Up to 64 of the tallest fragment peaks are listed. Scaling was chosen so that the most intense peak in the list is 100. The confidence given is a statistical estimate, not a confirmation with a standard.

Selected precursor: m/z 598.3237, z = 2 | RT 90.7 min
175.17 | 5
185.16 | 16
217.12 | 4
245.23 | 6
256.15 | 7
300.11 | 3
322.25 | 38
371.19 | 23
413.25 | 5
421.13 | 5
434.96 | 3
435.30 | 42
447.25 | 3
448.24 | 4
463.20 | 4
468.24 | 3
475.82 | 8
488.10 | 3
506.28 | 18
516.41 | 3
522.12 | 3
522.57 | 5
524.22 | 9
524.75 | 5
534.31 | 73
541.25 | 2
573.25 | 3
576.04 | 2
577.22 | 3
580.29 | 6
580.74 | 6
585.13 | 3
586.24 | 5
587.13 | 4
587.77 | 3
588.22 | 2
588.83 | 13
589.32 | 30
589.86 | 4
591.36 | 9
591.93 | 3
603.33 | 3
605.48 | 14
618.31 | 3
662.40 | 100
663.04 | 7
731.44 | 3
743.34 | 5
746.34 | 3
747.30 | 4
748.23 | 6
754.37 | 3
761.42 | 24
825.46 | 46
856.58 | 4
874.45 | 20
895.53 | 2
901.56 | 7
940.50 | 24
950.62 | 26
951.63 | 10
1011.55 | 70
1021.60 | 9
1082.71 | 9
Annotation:
mz,ion
175.17,y1
322.25,y2
435.30,y3
605.48,y5
662.40,y6
825.46,y7
413.25,y7++
940.50,y8
1011.55,y9
1082.71,y10
185.16,b2
256.15,b3
371.19,b4
591.36,b6
761.42,b8
874.45,b9
1021.60,b10
573.25,b6-H2O
743.34,b8-H2O
856.58,b9-H2O
506.28,y9++ or a5
534.31,b5 or y4
589.32,precursor-H2O++
Leading candidate: LAADYGAVLFR (99%)
PTMs: none | Formula: C56H86N14O15 | Precursor mass error: -5.7 ppm | Share of listed intensity explained: 74% | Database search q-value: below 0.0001 | Protein: Aldehyde reductase (AB1Y20_022684, A0AB34JGK0) | Protein's organism: Prymnesium parvum | Precursor neutral mass: 1194.633 Da | Stretches of unproven order: A7-V8

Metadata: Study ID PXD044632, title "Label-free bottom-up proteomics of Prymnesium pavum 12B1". The sample is from Prymnesium parvum. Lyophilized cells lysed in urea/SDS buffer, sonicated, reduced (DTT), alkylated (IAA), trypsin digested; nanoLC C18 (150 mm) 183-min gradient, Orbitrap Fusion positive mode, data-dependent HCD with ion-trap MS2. Experimental condition: strain: 12B1; material: lyophilized cell pellet; extract: tryptic peptides (urea/SDS lysate). Digestion: trypsin. The fragmentation method was CID, and the measurements were made on Orbitrap Fusion. Low-resolution MS/MS; allow 0.5 m/z on fragment masses.